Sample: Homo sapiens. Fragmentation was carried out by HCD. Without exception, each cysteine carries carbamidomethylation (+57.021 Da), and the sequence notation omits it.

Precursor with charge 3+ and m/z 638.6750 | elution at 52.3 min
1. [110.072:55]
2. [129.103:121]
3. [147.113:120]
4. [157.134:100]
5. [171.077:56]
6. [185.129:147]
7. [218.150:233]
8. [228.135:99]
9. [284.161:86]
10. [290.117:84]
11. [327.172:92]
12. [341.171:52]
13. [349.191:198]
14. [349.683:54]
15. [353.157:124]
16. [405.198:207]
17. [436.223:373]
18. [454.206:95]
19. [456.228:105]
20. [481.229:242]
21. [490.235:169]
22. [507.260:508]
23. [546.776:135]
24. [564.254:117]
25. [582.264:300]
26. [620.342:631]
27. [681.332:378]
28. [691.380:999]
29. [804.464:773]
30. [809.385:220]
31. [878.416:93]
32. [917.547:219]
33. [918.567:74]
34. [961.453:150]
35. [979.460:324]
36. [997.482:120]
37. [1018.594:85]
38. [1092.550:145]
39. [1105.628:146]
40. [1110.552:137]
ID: TNHTQVQSTLLALASMAK (confidence 99%)
Elemental formula: C81H140N24O27S
Theoretical neutral mass: 1913.0040 Da
Mass error: -0.5 ppm
Explained intensity: 88%
Bonds covered: 15 of 17
From protein: Calponin-1 (CNN1, P51911)
Position in protein: 115-132
Organism: Homo sapiens
Identified fragments:
- Imm-H, 110.072
- y(1)-H2O, 129.103
- y(1), 147.113
- internal LA-CO, 157.134
- internal LA, 185.129
- y(2), 218.150
- internal QV, 228.135
- internal ASM, 290.117
- b(6)^2, 341.171
- y(3), 349.191
- b(3), 353.157
- b(7)^2, 405.198
- y(4), 436.223
- b(4), 454.206
- y(5)-NH3, 490.235
- y(5), 507.260
- b(10)-H2O^2, 546.776
- b(5)-H2O, 564.254
- b(5), 582.264
- y(6), 620.342
- b(6), 681.332
- y(7), 691.380
- y(8), 804.464
- b(7), 809.385
- b(8)-H2O, 878.416
- y(9), 917.547
- b(9)-H2O, 979.460
- y(10), 1018.594
- b(10)-H2O, 1092.550
- y(11), 1105.628
- b(10), 1110.552